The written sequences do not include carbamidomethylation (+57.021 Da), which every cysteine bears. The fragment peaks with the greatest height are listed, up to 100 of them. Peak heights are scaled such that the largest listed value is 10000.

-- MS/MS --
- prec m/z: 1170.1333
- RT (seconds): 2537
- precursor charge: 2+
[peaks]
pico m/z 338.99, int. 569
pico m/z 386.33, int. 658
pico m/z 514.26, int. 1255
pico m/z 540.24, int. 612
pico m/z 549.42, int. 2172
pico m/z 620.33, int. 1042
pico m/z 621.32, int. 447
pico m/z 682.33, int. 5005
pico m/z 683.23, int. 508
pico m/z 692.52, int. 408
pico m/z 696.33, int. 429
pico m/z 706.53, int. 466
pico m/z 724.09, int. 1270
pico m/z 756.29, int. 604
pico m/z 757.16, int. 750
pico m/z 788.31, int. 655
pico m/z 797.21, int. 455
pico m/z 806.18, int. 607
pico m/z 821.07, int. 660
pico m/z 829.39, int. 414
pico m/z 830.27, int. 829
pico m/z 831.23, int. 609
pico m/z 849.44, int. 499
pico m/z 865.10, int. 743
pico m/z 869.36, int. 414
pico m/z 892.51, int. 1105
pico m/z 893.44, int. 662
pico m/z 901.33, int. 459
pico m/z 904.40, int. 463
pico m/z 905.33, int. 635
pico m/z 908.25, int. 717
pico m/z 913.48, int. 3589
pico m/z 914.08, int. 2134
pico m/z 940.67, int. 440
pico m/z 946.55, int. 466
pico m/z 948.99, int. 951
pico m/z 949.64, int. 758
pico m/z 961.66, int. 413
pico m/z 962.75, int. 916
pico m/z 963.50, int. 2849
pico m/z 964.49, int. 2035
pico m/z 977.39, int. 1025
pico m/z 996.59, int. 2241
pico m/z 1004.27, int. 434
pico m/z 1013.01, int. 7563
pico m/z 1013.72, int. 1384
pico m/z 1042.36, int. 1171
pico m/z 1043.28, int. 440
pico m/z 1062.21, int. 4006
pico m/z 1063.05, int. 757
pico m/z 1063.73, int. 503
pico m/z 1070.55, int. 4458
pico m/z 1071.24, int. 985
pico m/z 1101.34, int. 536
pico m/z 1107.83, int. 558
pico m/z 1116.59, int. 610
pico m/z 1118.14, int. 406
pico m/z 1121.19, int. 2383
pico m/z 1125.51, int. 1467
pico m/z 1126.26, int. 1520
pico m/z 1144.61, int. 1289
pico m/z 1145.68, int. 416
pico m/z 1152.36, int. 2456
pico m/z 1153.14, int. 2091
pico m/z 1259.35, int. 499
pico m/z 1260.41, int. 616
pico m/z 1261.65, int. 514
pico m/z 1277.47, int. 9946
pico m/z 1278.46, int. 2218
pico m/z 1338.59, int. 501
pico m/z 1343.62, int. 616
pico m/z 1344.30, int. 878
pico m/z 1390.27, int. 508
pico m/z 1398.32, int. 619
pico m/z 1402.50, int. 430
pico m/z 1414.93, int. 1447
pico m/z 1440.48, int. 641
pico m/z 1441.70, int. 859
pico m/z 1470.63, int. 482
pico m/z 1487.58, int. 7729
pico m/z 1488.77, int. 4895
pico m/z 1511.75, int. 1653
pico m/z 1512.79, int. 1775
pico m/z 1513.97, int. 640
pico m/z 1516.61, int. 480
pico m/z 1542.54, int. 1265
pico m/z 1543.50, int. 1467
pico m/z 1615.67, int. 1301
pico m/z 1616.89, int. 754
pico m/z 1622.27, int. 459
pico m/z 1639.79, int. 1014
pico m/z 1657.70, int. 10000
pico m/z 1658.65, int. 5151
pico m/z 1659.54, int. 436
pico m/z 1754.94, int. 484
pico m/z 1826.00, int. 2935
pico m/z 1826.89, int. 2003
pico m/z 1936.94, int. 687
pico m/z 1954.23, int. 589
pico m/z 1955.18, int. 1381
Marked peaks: y(7) 682.33, y(8) 797.21, y(10) 996.59, y(13) 1277.47, y(15) 1487.58, y(16) 1615.67, y(17)++ 865.10, y(19)++ 948.99, y(20)++ 1042.36, y(21)++ 1070.55, b(7) 724.09, b(13) 1343.62, b(14) 1414.93, b(15) 1542.54, b(16) 1657.70, b(17) 1754.94, b(19)++ 977.39, b(20)++ 1013.01, y(15)-NH3 1470.63, b(16)-H2O 1639.79, b(19)-NH3 1936.94, a(7) 696.33, y(5) or b(5) 514.26, y(18)++ or b(18)++ 913.48, b(22)++ or y(22)-H2O++ 1125.51, y(18) or b(18) 1826.00, y(7) M+1 683.23, y(13) M+1 1278.46, y(15) M+1 1488.77, b(15) M+1 1543.50, b(16) M+1 1658.65
Sequence: AQGWAPLKPLPPSAKDPAQAPQA [99%]
Molecular formula: C107H167N29O30
Calculated mass: 2338.2434 Da
Intensity explained: 57%
Bonds covered: 14 of 22
Taxon: Homo sapiens
Measured neutral mass: 2338.252 Da
Residues the ladder does not order: A1-Q2, A5-P6, P9-L10, P11-S13, A18-Q19, P21-A23

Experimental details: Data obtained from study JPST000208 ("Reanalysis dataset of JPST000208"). The analysed material came from Homo sapiens. The sample was digested using trypsin. Instrument | LTQ Orbitrap Velos. MS2 resolution: low (0.5 m/z tolerance).